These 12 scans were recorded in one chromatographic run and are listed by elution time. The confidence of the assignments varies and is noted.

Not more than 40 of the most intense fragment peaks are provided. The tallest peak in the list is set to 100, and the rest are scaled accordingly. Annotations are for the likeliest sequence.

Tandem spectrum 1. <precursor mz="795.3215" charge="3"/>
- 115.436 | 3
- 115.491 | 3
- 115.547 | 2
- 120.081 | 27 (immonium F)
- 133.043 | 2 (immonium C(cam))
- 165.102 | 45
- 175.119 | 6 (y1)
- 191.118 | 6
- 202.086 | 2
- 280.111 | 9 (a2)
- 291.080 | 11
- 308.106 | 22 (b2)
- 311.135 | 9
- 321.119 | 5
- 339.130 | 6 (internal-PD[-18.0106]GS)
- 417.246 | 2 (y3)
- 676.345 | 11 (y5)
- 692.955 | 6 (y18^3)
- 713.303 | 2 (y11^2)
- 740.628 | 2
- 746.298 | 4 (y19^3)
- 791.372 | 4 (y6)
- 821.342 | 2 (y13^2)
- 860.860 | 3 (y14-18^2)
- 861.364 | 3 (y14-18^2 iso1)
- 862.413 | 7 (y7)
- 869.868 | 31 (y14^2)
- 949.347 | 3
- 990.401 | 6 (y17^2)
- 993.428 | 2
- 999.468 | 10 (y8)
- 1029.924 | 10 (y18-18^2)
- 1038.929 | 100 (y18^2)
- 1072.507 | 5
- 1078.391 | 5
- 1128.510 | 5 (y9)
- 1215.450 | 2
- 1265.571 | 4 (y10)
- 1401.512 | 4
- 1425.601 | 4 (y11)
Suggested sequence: FC[+57.0215]PD[-18.0106]GSPSEC[+57.0215]HEHADC[+57.0215]VLER
Confidence: 55%
Next best: FC[+57.0215]PDGS[-18.0106]PSEC[+57.0215]HEHADC[+57.0215]VLER 35%
The site of the modification is ambiguous.

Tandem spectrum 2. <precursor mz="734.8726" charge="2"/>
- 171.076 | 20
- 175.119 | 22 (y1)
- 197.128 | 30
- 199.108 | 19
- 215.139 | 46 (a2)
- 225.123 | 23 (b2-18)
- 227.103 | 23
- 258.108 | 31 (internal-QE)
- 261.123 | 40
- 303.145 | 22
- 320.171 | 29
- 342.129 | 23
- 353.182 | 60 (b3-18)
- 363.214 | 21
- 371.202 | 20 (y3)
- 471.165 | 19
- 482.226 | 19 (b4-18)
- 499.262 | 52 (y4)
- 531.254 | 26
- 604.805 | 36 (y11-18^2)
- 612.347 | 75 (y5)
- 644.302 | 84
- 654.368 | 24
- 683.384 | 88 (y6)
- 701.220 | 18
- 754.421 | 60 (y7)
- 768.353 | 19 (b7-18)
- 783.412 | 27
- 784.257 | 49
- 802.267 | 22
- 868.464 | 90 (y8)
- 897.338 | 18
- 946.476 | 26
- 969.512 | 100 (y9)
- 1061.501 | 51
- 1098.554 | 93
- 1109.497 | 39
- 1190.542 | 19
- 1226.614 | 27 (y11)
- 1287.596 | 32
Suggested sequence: ELQETNAALQD[-18.0106]VR
Confidence: 90%
Next best: nothing close

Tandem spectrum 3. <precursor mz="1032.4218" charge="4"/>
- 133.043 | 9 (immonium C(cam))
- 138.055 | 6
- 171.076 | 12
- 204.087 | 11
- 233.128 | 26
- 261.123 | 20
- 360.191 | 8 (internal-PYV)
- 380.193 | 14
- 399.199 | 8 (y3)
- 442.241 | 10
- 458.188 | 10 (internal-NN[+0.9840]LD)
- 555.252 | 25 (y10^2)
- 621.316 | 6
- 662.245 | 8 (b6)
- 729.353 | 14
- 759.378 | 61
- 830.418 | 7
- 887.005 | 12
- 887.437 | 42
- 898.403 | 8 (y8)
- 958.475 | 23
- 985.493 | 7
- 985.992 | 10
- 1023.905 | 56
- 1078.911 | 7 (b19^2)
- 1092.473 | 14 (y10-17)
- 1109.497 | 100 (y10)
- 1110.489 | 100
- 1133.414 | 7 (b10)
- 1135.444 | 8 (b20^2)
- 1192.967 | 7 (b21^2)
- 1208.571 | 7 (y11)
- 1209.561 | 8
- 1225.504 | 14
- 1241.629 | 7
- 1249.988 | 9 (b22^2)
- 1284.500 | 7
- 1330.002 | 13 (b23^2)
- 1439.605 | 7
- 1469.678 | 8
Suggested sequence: IGDTC[+57.0215]DNNQDIDEDGHQNN[+0.9840]LDNC[+57.0215]PYVPNANQADHDK
Confidence: 30%
Next best: IGDTC[+57.0215]DNNQDIDEDGHQN[+0.9840]NLDNC[+57.0215]PYVPNANQADHDK 25%; IGDTC[+57.0215]DNNQDIDEDGHQ[+0.9840]NNLDNC[+57.0215]PYVPNANQADHDK 10%; IGDTC[+57.0215]DNN[+0.9840]QDIDEDGHQNNLDNC[+57.0215]PYVPNANQADHDK 5%
The site of the modification is ambiguous.

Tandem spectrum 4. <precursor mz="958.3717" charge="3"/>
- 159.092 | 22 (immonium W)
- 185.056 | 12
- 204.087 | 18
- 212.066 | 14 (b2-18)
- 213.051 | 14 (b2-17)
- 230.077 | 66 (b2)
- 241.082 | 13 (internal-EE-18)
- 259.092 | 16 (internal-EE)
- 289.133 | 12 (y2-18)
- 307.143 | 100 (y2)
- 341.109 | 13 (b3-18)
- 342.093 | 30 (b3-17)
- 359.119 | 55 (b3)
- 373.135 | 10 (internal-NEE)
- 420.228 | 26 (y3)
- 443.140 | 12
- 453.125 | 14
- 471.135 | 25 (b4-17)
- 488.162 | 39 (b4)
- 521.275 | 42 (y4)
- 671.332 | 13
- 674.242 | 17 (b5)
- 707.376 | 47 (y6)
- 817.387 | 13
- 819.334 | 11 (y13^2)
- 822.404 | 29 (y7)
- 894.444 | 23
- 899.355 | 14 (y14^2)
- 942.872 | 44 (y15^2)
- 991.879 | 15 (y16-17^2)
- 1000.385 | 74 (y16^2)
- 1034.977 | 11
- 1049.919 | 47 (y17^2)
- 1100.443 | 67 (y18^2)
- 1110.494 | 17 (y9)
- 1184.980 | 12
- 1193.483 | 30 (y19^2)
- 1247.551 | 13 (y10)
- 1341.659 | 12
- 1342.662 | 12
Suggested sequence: N[+0.9840]NEEWTVDSC[+57.0215]TEC[+57.0215]HC[+57.0215]QN[+0.9840]SVTIC[+57.0215]K
Confidence: 60%
Next best: NN[+0.9840]EEWTVDSC[+57.0215]TEC[+57.0215]HC[+57.0215]QN[+0.9840]SVTIC[+57.0215]K 40%
The site of the modification is ambiguous.

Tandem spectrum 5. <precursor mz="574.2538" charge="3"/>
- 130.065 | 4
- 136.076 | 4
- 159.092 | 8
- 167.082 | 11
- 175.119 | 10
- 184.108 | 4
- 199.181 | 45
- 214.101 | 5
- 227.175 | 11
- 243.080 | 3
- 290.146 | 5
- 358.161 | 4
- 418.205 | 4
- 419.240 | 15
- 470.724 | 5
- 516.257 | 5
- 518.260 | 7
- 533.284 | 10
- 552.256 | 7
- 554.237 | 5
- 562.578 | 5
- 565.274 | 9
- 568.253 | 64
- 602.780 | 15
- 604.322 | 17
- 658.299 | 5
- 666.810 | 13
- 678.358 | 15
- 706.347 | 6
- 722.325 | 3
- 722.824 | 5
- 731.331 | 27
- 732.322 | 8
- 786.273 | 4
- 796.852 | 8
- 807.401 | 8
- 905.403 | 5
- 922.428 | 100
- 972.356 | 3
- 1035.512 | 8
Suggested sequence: no reliable match

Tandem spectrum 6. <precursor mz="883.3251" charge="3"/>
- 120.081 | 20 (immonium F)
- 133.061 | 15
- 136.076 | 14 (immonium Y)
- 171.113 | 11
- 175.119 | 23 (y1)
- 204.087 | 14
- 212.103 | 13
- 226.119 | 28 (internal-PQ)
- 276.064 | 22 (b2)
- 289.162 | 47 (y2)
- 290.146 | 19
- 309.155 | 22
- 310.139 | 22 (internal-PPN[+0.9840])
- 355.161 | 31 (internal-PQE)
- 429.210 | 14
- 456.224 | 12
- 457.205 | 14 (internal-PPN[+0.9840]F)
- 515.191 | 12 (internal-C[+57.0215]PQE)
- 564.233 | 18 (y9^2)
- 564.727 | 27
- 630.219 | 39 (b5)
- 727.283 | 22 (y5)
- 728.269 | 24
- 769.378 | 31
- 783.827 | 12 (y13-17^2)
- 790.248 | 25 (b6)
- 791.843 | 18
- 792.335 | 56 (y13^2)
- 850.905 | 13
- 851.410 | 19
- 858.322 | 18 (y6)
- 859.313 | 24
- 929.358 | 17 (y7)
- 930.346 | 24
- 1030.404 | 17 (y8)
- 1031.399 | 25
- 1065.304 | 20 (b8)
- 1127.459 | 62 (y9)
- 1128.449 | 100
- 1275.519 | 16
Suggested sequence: DC[+57.0215]PQEC[+57.0215]DC[+57.0215]PPN[+0.9840]FPTAMYC[+57.0215]DNR
Confidence: 80%
Next best: nothing close

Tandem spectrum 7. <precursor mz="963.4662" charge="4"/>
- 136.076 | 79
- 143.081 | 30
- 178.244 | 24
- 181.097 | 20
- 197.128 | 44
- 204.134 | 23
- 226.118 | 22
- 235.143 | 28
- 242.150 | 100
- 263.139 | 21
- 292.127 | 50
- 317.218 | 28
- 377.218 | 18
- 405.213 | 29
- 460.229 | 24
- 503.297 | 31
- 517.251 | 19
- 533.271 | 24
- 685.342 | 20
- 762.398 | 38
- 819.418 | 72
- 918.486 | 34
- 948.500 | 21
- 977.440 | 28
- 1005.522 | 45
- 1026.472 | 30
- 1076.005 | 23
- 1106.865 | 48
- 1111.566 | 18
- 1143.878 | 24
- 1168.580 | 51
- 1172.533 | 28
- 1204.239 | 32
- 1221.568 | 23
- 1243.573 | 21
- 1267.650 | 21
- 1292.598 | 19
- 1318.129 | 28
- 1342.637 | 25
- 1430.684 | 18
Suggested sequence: no confident match

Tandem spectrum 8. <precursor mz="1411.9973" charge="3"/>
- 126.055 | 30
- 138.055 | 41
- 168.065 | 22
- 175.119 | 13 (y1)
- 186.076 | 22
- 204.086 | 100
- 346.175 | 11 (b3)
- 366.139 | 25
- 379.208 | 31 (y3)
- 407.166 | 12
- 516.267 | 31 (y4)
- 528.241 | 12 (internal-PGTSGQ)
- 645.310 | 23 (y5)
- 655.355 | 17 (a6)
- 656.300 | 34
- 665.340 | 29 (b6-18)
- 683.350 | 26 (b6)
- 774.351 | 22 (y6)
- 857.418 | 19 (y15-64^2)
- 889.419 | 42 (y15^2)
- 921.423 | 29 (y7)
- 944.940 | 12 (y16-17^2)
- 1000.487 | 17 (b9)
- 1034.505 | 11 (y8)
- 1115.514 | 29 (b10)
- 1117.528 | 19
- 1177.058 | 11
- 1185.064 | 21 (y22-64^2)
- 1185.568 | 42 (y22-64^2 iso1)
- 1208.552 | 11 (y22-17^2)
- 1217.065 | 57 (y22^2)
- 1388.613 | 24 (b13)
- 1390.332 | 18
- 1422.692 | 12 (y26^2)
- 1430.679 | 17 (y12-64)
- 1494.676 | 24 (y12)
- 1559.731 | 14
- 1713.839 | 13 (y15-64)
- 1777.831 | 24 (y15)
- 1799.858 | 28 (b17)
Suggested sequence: TPFVTHPGYDTGN[+0.9840]GIQLPGTSGQQPSVGQQM[+15.9949]IFEEHGFR with an M+2 precursor
Confidence: 90%
Next best: nothing close

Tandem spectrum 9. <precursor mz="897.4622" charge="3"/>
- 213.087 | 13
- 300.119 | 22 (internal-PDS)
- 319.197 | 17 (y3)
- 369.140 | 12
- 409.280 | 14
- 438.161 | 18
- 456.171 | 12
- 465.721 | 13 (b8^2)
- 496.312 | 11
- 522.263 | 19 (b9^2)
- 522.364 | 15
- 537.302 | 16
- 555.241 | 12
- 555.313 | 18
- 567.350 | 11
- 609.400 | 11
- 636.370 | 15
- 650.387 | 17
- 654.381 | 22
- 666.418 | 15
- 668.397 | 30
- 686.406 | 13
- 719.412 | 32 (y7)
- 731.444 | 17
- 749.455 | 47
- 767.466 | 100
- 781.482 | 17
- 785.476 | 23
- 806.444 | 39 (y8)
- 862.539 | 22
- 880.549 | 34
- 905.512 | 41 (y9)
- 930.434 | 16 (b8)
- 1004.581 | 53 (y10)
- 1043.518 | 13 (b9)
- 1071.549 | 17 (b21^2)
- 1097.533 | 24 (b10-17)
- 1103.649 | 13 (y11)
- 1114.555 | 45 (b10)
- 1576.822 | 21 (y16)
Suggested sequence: [+43.0058]-TGPM[+15.9949]KEINLAPDSSSVVVSGLMVATK
Confidence: 20%
Next best: TGPM[+15.9949]K[+43.0058]EINLAPDSSSVVVSGLMVATK 10%
The site of the modification is ambiguous.

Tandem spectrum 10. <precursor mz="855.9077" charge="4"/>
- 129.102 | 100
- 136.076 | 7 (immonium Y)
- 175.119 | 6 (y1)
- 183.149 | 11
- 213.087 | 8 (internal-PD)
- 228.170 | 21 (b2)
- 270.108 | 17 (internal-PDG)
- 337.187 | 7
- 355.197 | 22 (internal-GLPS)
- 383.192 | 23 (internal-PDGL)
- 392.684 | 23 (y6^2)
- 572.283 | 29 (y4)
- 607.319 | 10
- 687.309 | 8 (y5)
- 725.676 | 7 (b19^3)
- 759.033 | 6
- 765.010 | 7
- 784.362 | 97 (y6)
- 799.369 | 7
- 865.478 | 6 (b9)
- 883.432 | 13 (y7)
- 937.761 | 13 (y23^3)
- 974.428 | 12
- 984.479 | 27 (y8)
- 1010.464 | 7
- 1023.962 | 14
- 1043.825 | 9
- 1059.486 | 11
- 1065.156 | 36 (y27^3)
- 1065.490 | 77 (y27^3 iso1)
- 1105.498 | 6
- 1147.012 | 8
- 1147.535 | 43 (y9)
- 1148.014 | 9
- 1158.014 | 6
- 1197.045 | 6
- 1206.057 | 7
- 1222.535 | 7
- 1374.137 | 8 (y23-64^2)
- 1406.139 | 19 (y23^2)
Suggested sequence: KVPDGLPSALEQLYM[+15.9949]EHNNVYTVPDSYFR and a sodium ion in place of a proton (+21.982 Da), position not fixed by the fragments
Confidence: 35%
Next best: nothing close

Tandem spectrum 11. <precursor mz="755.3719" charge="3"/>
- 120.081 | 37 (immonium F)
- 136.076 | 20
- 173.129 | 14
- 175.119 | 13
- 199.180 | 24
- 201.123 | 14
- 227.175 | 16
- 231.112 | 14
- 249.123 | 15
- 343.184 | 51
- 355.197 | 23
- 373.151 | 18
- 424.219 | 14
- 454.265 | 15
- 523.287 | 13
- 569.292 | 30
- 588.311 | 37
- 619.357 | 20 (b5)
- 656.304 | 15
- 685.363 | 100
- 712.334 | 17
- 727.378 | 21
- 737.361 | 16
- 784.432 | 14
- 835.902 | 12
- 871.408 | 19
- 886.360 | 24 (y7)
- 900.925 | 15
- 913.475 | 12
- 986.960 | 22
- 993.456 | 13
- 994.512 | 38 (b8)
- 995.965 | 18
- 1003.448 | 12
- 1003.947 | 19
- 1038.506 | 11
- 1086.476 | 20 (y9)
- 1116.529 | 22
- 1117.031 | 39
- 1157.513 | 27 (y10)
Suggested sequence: [+27.9949]-VIHLQFNNIASITDDTFC[+57.0215]K
Confidence: 25%
Next best: nothing close

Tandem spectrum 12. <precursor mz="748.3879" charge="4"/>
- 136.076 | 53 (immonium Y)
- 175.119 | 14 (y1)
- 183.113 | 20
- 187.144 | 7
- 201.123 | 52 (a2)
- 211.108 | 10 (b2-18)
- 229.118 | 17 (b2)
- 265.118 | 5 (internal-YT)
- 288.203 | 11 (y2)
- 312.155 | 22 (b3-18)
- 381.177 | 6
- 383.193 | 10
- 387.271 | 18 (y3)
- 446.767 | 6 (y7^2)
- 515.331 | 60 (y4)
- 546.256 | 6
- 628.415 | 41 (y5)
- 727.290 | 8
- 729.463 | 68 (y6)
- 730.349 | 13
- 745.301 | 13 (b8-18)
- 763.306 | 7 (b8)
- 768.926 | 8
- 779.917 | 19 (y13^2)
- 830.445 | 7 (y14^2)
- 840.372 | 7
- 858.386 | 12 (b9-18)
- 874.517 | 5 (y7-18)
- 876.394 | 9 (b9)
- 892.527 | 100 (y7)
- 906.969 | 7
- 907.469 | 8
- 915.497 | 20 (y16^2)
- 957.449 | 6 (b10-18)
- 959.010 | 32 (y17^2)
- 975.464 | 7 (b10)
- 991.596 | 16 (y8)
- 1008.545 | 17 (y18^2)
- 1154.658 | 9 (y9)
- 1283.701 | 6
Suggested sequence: EVTSDSGSIVVSGLTPGVEYVYTIQVLR, carrying a sodium ion in place of a proton (+21.982 Da) at an undetermined site
Confidence: 90%
Next best: nothing close

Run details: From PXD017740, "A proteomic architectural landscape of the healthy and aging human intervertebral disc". Sample from Homo sapiens. The sample: material: intervertebral disc; extract: 4M guanidine hydrochloride extract, tryptic peptides; fraction: high pH reversed-phase fraction 2. Proteolysis: trypsin. Instrument used: Orbitrap Fusion Lumos. Fragmentation used: HCD.